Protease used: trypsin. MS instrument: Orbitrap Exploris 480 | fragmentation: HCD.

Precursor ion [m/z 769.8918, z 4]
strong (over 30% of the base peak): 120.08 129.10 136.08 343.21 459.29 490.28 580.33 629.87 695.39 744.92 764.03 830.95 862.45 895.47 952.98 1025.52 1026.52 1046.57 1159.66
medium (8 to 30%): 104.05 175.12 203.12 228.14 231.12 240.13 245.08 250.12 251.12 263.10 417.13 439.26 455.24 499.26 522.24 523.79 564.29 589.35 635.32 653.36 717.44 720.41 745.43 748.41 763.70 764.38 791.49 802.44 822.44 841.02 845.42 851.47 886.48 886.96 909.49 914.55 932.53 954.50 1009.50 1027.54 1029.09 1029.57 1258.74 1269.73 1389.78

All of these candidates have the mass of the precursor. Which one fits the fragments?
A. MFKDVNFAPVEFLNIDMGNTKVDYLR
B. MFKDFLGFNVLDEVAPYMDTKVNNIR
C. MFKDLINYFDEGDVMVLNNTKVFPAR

(C)
Matched b and y ions: 2 for A, 2 for B and 25 for C.

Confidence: 0.99
Explained peaks: 695.39: y12^2, 136.08: immonium Y, 120.08: immonium F, 1159.66: y10, 580.33: y10^2, 952.98: y17^2, 830.95: y15^2, 629.87: y11^2, 343.21: y3, 490.28: y4, 1046.57: y9, 862.45: b7, 1026.52: y18^2, 1025.52: b8, 895.47: y16^2, 744.92: y13^2, 748.41: b6, 635.32: b5, 589.35: y5, 802.44: y14^2, 104.05: immonium M, 1258.74: y11, 251.12: a2, 523.79: y9^2, 932.53: y8, 417.13: internal DEGD, 1389.78: y12, 175.12: y1, 203.12: internal VM-CO, 245.08: internal DE, 886.96: y16-NH3^2, 522.24: b4, 845.42: b7-NH3, 263.10: internal FD, 822.44: y15-NH3^2, 231.12: internal VM, 228.14: internal IN, 720.41: a6, 717.44: y6